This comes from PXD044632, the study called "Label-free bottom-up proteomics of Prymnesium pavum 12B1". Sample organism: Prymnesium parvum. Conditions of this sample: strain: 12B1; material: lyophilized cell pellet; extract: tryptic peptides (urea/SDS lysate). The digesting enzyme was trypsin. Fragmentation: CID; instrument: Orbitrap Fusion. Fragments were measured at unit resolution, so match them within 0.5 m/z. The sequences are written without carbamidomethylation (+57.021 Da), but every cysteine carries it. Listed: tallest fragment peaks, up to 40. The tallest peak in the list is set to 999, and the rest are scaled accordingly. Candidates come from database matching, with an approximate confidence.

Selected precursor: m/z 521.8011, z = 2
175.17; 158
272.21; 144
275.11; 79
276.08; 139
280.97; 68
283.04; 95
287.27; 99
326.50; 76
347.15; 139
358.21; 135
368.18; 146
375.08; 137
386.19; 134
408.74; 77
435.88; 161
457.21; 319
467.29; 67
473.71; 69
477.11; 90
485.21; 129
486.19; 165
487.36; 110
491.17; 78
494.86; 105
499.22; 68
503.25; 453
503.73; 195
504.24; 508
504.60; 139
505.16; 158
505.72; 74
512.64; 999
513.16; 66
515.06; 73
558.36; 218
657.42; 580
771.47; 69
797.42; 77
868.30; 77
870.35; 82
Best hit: ATGGVVASKPR
Confidence: 0.99
Also possible: none close
Molecular formula: C44H79N15O14 | Monoisotopic mass: 1041.5931 Da | Precursor error: -5.2 ppm | Matched intensity: 47% | Bonds covered: 7 of 10 | From protein: enoyl-[acyl-carrier-protein] reductase (AB1Y20_004257, A0AB34J974) | Location: 570-580 | Organism: Prymnesium parvum | Precursor neutral mass: 1041.588 Da | Order not fixed by the main ion series: A1-T2, S8-K9
Fragment matches:
y_1 175.17
y_2 272.21
b_4 287.27
a_5 358.21
b_5-H2O 368.18
b_5 386.19
y_9^2 435.88
b_6-H2O 467.29
b_6 485.21
y_4 487.36
prec-H2O^2 512.64
y_5 558.36
y_6 657.42
b_9 771.47